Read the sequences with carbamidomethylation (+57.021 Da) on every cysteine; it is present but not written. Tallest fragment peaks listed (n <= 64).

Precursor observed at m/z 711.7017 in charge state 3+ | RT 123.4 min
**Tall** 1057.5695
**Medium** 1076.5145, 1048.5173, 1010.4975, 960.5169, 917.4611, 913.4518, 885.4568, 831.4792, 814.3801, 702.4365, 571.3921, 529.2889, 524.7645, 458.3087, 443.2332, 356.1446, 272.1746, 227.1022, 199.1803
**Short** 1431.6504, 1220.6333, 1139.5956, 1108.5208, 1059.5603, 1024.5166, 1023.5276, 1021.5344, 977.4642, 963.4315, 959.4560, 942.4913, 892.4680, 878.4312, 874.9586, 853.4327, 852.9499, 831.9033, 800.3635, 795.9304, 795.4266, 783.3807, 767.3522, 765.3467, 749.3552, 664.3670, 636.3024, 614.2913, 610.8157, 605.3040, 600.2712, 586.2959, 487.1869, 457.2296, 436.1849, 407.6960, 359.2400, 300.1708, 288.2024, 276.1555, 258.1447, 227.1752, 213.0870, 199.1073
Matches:
1) IWEDRNVYPEEMIVALR | confident
Chemical formula: C96H149N25O28S
Calculated monoisotopic mass: 2132.0725 Da
Error: +5.1 ppm
Cleavages seen: 13 of 16
From protein: Regulation of nuclear pre-mRNA domain-containing protein 2 (RPRD2, Q5VT52)
Residues: 126-142
Stretches of unproven order: E3-D4, R5-N6, L16-R17
Assignments: 288.2024 y2, 359.2400 y3, 458.3087 y4, 571.3921 y5, 702.4365 y6, 831.4792 y7, 960.5169 y8, 1057.5695 y9, 529.2889 y9²⁺, 1220.6333 y10, 610.8157 y10²⁺, 795.4266 y13²⁺, 917.4611 y15²⁺, 1010.4975 y16²⁺, 300.1708 b2, 814.3801 b6, 407.6960 b6²⁺, 913.4518 b7, 457.2296 b7²⁺, 1076.5145 b8, 1431.6504 b11, 272.1746 a2, 885.4568 a7, 1048.5173 a8, 199.1073 int(PE-CO), 227.1022 int(PE), 356.1446 int(PEE), 487.1869 int(PEEM), 600.2712 int(PEEMI), 795.9304 y13²⁺ isotope

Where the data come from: Sample from Homo sapiens. Experimental condition: run type: fraction series; material: cell lysate tryptic digest; method: 2D SCX-RP UHPLC-MS/MS, long gradients; fraction: SCX 50 mM salt step. Proteolytic enzyme: trypsin. Fragmentation was done with HCD.